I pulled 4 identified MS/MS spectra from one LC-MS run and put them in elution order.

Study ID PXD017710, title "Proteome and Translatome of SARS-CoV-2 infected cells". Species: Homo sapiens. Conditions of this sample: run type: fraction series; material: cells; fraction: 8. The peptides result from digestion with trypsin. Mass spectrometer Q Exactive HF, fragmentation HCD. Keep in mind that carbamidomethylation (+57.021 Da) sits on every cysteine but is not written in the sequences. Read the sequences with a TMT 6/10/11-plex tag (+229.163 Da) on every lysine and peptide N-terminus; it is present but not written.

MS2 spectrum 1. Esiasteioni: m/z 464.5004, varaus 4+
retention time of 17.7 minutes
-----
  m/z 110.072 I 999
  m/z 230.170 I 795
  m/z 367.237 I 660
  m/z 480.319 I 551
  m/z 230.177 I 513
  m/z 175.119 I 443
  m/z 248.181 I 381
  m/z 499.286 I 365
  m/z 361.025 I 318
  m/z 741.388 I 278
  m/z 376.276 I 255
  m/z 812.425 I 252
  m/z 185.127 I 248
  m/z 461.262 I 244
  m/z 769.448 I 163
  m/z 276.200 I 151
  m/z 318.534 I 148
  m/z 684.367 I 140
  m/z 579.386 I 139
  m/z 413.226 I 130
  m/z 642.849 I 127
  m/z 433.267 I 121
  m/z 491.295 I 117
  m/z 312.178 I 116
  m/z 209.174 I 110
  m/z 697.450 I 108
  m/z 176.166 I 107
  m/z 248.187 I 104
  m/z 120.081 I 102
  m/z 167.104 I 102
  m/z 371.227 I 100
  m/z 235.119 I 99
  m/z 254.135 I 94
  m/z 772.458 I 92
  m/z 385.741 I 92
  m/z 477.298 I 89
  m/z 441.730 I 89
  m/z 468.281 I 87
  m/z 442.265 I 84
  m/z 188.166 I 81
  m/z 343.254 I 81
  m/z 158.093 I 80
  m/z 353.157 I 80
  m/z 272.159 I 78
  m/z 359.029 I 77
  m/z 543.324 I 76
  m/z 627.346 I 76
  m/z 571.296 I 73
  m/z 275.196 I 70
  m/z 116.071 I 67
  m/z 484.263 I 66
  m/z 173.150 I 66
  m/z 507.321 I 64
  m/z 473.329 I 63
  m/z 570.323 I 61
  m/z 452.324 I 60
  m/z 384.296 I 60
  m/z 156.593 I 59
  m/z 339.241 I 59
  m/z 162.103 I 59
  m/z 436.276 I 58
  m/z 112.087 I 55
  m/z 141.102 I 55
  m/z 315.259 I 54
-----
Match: LTFRPHSTDSATHR [0.99]
PTMs: only the fixed ones; Calculated mass: 1853.9699 Da; Cleavages seen: 7 of 13; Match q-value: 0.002; Organism: Homo sapiens; Neutral mass: 1853.972 Da; Stretches of unproven order: T2-H6, S7-D9
Peaks accounted for:
-----
  m/z 110.072 I 999 [immonium H]
  m/z 230.170 I 795 [intact tag]
  m/z 367.237 I 660 [?]
  m/z 480.319 I 551 [?]
  m/z 230.177 I 513 [?]
  m/z 175.119 I 443 [y1]
  m/z 248.181 I 381 [?]
  m/z 499.286 I 365 [?]
  m/z 361.025 I 318 [?]
  m/z 741.388 I 278 [?]
  m/z 376.276 I 255 [?]
  m/z 812.425 I 252 [?]
  m/z 185.127 I 248 [?]
  m/z 461.262 I 244 [?]
  m/z 769.448 I 163 [?]
  m/z 276.200 I 151 [?]
  m/z 318.534 I 148 [?]
  m/z 684.367 I 140 [?]
  m/z 579.386 I 139 [?]
  m/z 413.226 I 130 [y3]
  m/z 642.849 I 127 [b9^2]
  m/z 433.267 I 121 [?]
  m/z 491.295 I 117 [b6^2]
  m/z 312.178 I 116 [y2]
  m/z 209.174 I 110 [?]
  m/z 697.450 I 108 [?]
  m/z 176.166 I 107 [?]
  m/z 248.187 I 104 [?]
  m/z 120.081 I 102 [immonium F]
  m/z 167.104 I 102 [?]
  m/z 371.227 I 100 [?]
  m/z 235.119 I 99 [?]
  m/z 254.135 I 94 [?]
  m/z 772.458 I 92 [?]
  m/z 385.741 I 92 [?]
  m/z 477.298 I 89 [?]
  m/z 441.730 I 89 [?]
  m/z 468.281 I 87 [?]
  m/z 442.265 I 84 [?]
  m/z 188.166 I 81 [?]
  m/z 343.254 I 81 [b1]
  m/z 158.093 I 80 [y1-NH3]
  m/z 353.157 I 80 [?]
  m/z 272.159 I 78 [?]
  m/z 359.029 I 77 [?]
  m/z 543.324 I 76 [?]
  m/z 627.346 I 76 [?]
  m/z 571.296 I 73 [y5]
  m/z 275.196 I 70 [?]
  m/z 116.071 I 67 [?]
  m/z 484.263 I 66 [y4]
  m/z 173.150 I 66 [?]
  m/z 507.321 I 64 [?]
  m/z 473.329 I 63 [?]
  m/z 570.323 I 61 [?]
  m/z 452.324 I 60 [?]
  m/z 384.296 I 60 [?]
  m/z 156.593 I 59 [y2^2]
  m/z 339.241 I 59 [?]
  m/z 162.103 I 59 [?]
  m/z 436.276 I 58 [?]
  m/z 112.087 I 55 [immonium R-NH3]
  m/z 141.102 I 55 [?]
  m/z 315.259 I 54 [a1]
-----

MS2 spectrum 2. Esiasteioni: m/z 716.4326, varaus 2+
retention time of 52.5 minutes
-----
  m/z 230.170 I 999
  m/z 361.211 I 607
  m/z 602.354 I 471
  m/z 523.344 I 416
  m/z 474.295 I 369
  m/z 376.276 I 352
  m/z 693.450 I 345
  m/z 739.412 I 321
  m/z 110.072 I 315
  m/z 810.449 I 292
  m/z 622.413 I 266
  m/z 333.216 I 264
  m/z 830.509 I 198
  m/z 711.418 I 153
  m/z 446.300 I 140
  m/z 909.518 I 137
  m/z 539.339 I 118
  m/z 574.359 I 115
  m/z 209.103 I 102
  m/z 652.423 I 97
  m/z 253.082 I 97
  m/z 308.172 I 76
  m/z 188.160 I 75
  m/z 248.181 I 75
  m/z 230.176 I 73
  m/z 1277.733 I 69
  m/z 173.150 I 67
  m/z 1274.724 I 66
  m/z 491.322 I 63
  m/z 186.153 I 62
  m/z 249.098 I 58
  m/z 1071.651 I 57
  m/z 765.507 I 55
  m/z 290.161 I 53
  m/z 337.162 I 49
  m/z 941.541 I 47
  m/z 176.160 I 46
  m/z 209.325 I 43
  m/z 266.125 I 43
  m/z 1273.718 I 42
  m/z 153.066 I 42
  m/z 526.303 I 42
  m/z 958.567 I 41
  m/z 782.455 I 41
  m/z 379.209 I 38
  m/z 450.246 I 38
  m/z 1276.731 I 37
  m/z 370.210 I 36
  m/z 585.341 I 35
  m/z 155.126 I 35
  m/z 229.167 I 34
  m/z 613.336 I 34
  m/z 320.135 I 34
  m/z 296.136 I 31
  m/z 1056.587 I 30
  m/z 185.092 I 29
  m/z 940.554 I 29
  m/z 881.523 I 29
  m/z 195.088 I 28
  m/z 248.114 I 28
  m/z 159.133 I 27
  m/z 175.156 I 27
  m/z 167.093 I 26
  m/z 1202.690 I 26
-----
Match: MIQHAVFK [0.99]
PTMs: only the fixed ones; Calculated mass: 1430.8474 Da; Cleavages seen: 7 of 7; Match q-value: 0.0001; Organism: Homo sapiens; Neutral mass: 1430.851 Da; Stretches of unproven order: none
Peaks accounted for:
-----
  m/z 230.170 I 999 [intact tag]
  m/z 361.211 I 607 [b1]
  m/z 602.354 I 471 [b3]
  m/z 523.344 I 416 [y2]
  m/z 474.295 I 369 [b2]
  m/z 376.276 I 352 [y1]
  m/z 693.450 I 345 [y4]
  m/z 739.412 I 321 [b4]
  m/z 110.072 I 315 [immonium H]
  m/z 810.449 I 292 [b5]
  m/z 622.413 I 266 [y3]
  m/z 333.216 I 264 [a1]
  m/z 830.509 I 198 [y5]
  m/z 711.418 I 153 [a4]
  m/z 446.300 I 140 [a2]
  m/z 909.518 I 137 [b6]
  m/z 539.339 I 118 [?]
  m/z 574.359 I 115 [a3]
  m/z 209.103 I 102 [int. HA]
  m/z 652.423 I 97 [?]
  m/z 253.082 I 97 [?]
  m/z 308.172 I 76 [int. HAV]
  m/z 188.160 I 75 [?]
  m/z 248.181 I 75 [?]
  m/z 230.176 I 73 [?]
  m/z 1277.733 I 69 [?]
  m/z 173.150 I 67 [?]
  m/z 1274.724 I 66 [?]
  m/z 491.322 I 63 [?]
  m/z 186.153 I 62 [?]
  m/z 249.098 I 58 [?]
  m/z 1071.651 I 57 [y7]
  m/z 765.507 I 55 [?]
  m/z 290.161 I 53 [?]
  m/z 337.162 I 49 [int. QHA]
  m/z 941.541 I 47 [y6-NH3]
  m/z 176.160 I 46 [?]
  m/z 209.325 I 43 [?]
  m/z 266.125 I 43 [int. QH]
  m/z 1273.718 I 42 [?]
  m/z 153.066 I 42 [?]
  m/z 526.303 I 42 [?]
  m/z 958.567 I 41 [y6]
  m/z 782.455 I 41 [a5]
  m/z 379.209 I 38 [int. IQH]
  m/z 450.246 I 38 [int. IQHA]
  m/z 1276.731 I 37 [?]
  m/z 370.210 I 36 [b4^2]
  m/z 585.341 I 35 [?]
  m/z 155.126 I 35 [?]
  m/z 229.167 I 34 [?]
  m/z 613.336 I 34 [?]
  m/z 320.135 I 34 [?]
  m/z 296.136 I 31 [?]
  m/z 1056.587 I 30 [b7]
  m/z 185.092 I 29 [?]
  m/z 940.554 I 29 [?]
  m/z 881.523 I 29 [a6]
  m/z 195.088 I 28 [?]
  m/z 248.114 I 28 [?]
  m/z 159.133 I 27 [?]
  m/z 175.156 I 27 [?]
  m/z 167.093 I 26 [?]
  m/z 1202.690 I 26 [?]
-----

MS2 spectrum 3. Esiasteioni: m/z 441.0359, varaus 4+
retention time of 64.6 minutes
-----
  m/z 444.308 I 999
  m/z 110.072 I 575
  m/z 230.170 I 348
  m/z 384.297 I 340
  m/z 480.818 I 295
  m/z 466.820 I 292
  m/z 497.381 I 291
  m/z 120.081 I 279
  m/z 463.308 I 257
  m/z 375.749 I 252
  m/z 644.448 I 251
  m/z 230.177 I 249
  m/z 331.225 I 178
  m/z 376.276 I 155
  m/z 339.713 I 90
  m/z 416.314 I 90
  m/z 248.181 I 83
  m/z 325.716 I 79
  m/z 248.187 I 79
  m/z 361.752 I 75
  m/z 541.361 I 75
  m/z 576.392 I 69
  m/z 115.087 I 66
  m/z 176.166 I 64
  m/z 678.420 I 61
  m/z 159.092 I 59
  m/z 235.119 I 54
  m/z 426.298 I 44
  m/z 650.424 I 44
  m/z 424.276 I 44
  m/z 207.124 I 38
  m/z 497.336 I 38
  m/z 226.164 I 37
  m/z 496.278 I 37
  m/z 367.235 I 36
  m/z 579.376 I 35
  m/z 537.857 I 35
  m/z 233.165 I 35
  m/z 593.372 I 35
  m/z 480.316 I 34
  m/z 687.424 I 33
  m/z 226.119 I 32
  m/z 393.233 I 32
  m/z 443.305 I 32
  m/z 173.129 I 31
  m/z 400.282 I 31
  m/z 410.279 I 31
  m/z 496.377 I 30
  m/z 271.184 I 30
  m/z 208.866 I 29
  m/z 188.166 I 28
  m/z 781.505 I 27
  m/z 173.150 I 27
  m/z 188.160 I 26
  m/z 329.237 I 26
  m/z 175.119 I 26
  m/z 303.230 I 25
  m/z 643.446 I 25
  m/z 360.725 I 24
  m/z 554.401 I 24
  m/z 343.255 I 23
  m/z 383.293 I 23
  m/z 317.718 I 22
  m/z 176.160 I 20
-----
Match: YKPLPQISK [0.99]
PTMs: only the fixed ones; Calculated mass: 1760.1169 Da; Cleavages seen: 7 of 8; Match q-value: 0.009; Organism: Homo sapiens; Neutral mass: 1760.114 Da; Stretches of unproven order: P5-Q6
Peaks accounted for:
-----
  m/z 444.308 I 999 [?]
  m/z 110.072 I 575 [?]
  m/z 230.170 I 348 [intact tag]
  m/z 384.297 I 340 [?]
  m/z 480.818 I 295 [b4^2]
  m/z 466.820 I 292 [?]
  m/z 497.381 I 291 [?]
  m/z 120.081 I 279 [?]
  m/z 463.308 I 257 [y2]
  m/z 375.749 I 252 [b2^2]
  m/z 644.448 I 251 [?]
  m/z 230.177 I 249 [?]
  m/z 331.225 I 178 [?]
  m/z 376.276 I 155 [y1]
  m/z 339.713 I 90 [?]
  m/z 416.314 I 90 [?]
  m/z 248.181 I 83 [?]
  m/z 325.716 I 79 [?]
  m/z 248.187 I 79 [?]
  m/z 361.752 I 75 [?]
  m/z 541.361 I 75 [?]
  m/z 576.392 I 69 [y3]
  m/z 115.087 I 66 [?]
  m/z 176.166 I 64 [?]
  m/z 678.420 I 61 [?]
  m/z 159.092 I 59 [?]
  m/z 235.119 I 54 [?]
  m/z 426.298 I 44 [?]
  m/z 650.424 I 44 [?]
  m/z 424.276 I 44 [b3^2]
  m/z 207.124 I 38 [?]
  m/z 497.336 I 38 [?]
  m/z 226.164 I 37 [?]
  m/z 496.278 I 37 [?]
  m/z 367.235 I 36 [b2-NH3^2]
  m/z 579.376 I 35 [?]
  m/z 537.857 I 35 [?]
  m/z 233.165 I 35 [?]
  m/z 593.372 I 35 [b6^2]
  m/z 480.316 I 34 [?]
  m/z 687.424 I 33 [y4-NH3]
  m/z 226.119 I 32 [?]
  m/z 393.233 I 32 [b1]
  m/z 443.305 I 32 [?]
  m/z 173.129 I 31 [?]
  m/z 400.282 I 31 [?]
  m/z 410.279 I 31 [?]
  m/z 496.377 I 30 [?]
  m/z 271.184 I 30 [?]
  m/z 208.866 I 29 [?]
  m/z 188.166 I 28 [?]
  m/z 781.505 I 27 [?]
  m/z 173.150 I 27 [?]
  m/z 188.160 I 26 [?]
  m/z 329.237 I 26 [?]
  m/z 175.119 I 26 [?]
  m/z 303.230 I 25 [?]
  m/z 643.446 I 25 [?]
  m/z 360.725 I 24 [?]
  m/z 554.401 I 24 [?]
  m/z 343.255 I 23 [?]
  m/z 383.293 I 23 [?]
  m/z 317.718 I 22 [?]
  m/z 176.160 I 20 [?]
-----

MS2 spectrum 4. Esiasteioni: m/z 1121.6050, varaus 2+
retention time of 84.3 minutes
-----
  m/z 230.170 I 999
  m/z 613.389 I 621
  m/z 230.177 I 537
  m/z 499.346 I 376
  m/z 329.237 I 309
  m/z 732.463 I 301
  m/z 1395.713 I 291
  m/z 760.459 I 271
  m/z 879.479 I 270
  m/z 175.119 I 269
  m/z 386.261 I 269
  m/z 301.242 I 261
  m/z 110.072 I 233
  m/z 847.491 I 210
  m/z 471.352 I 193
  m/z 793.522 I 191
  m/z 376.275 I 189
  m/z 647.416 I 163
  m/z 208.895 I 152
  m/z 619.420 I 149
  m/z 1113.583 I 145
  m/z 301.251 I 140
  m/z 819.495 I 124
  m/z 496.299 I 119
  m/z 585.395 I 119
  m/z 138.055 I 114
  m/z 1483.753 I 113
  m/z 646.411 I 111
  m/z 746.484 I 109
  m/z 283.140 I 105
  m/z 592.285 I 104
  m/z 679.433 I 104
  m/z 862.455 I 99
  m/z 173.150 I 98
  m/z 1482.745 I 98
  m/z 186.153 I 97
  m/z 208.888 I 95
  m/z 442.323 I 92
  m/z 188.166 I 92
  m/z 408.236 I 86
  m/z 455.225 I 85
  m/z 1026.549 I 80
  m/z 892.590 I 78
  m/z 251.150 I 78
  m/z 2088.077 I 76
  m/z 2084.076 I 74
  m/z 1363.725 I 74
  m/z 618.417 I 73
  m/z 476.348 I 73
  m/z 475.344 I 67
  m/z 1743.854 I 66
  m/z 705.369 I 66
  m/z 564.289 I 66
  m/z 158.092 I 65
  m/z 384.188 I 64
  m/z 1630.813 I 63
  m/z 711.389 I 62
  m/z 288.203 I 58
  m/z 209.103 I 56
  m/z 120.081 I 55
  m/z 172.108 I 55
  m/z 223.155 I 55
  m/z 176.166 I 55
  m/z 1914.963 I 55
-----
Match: VGLNFSPGQSFPASQAHLR [0.99]
PTMs: only the fixed ones; Calculated mass: 2241.1857 Da; Cleavages seen: 13 of 18; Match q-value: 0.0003; Organism: Bos taurus; Neutral mass: 2241.195 Da; Stretches of unproven order: P7-Q9, P12-A13, S14-Q15, A16-H17
Peaks accounted for:
-----
  m/z 230.170 I 999 [intact tag]
  m/z 613.389 I 621 [b4]
  m/z 230.177 I 537 [?]
  m/z 499.346 I 376 [b3]
  m/z 329.237 I 309 [b1]
  m/z 732.463 I 301 [a5]
  m/z 1395.713 I 291 [y13]
  m/z 760.459 I 271 [b5]
  m/z 879.479 I 270 [y8]
  m/z 175.119 I 269 [y1]
  m/z 386.261 I 269 [b2]
  m/z 301.242 I 261 [a1]
  m/z 110.072 I 233 [immonium H]
  m/z 847.491 I 210 [b6]
  m/z 471.352 I 193 [a3]
  m/z 793.522 I 191 [?]
  m/z 376.275 I 189 [?]
  m/z 647.416 I 163 [?]
  m/z 208.895 I 152 [?]
  m/z 619.420 I 149 [?]
  m/z 1113.583 I 145 [y10]
  m/z 301.251 I 140 [?]
  m/z 819.495 I 124 [a6]
  m/z 496.299 I 119 [y4]
  m/z 585.395 I 119 [a4]
  m/z 138.055 I 114 [?]
  m/z 1483.753 I 113 [y14 13C]
  m/z 646.411 I 111 [?]
  m/z 746.484 I 109 [?]
  m/z 283.140 I 105 [int. PGQ]
  m/z 592.285 I 104 [int. PASQAH]
  m/z 679.433 I 104 [?]
  m/z 862.455 I 99 [y8-NH3]
  m/z 173.150 I 98 [?]
  m/z 1482.745 I 98 [y14]
  m/z 186.153 I 97 [?]
  m/z 208.888 I 95 [?]
  m/z 442.323 I 92 [?]
  m/z 188.166 I 92 [?]
  m/z 408.236 I 86 [y3-NH3]
  m/z 455.225 I 85 [int. PASQA]
  m/z 1026.549 I 80 [y9]
  m/z 892.590 I 78 [?]
  m/z 251.150 I 78 [int. HL]
  m/z 2088.077 I 76 [?]
  m/z 2084.076 I 74 [?]
  m/z 1363.725 I 74 [b11]
  m/z 618.417 I 73 [?]
  m/z 476.348 I 73 [?]
  m/z 475.344 I 67 [?]
  m/z 1743.854 I 66 [y16]
  m/z 705.369 I 66 [?]
  m/z 564.289 I 66 [?]
  m/z 158.092 I 65 [y1-NH3]
  m/z 384.188 I 64 [int. PASQ]
  m/z 1630.813 I 63 [?]
  m/z 711.389 I 62 [y6]
  m/z 288.203 I 58 [y2]
  m/z 209.103 I 56 [int. AH]
  m/z 120.081 I 55 [immonium F]
  m/z 172.108 I 55 [?]
  m/z 223.155 I 55 [int. HL-CO]
  m/z 176.166 I 55 [?]
  m/z 1914.963 I 55 [?]
-----